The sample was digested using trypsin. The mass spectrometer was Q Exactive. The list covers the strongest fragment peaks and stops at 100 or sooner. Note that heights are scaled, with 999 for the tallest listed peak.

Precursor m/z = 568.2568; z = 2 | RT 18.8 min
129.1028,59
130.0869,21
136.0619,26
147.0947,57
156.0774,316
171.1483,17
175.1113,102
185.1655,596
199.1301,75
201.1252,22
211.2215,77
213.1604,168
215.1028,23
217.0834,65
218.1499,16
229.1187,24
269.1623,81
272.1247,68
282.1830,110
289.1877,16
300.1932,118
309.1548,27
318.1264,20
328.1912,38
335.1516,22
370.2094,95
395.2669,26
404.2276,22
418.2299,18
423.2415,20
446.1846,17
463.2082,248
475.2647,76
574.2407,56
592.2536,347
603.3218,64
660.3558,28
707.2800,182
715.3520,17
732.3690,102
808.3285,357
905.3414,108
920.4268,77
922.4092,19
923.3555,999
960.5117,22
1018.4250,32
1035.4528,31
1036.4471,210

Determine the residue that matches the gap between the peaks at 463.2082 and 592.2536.
Between the peaks lies a gap of 129.0454, matching glutamate (E), for which the residue mass is 129.0426.

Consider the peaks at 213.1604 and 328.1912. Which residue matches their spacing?
The gap is 115.0308, which matches aspartate (D), residue mass 115.0269.

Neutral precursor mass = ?
1134.499 Da. Working: subtract the proton mass 1.00728 from the m/z, then multiply by 2.

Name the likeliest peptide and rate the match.
* VLDTDEGAC[+57.0215]R (confidence 99%)

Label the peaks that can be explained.
a2 (185.17) | LD-CO internal (201.13) | b2 (213.16) | DT internal (217.08) | LD internal (229.12) | a3 (300.19) | y2-NH3 (318.13) | b3 (328.19) | y2 (335.15) | y4-NH3 (446.18) | y4 (463.21) | y5-H2O (574.24) | y5 (592.25) | y6 (707.28) | y7 (808.33) | y8-H2O (905.34) | y8 (923.36) | y9-H2O (1018.43) | y9 (1036.45)

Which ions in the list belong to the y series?
y2, y4, y5, y6, y7, y8 and y9.

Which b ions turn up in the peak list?
b2 and b3.

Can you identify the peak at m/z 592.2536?
Assignment for m/z 592.2536: y5, i.e. the last 5 residues (EGACR), charge 1+.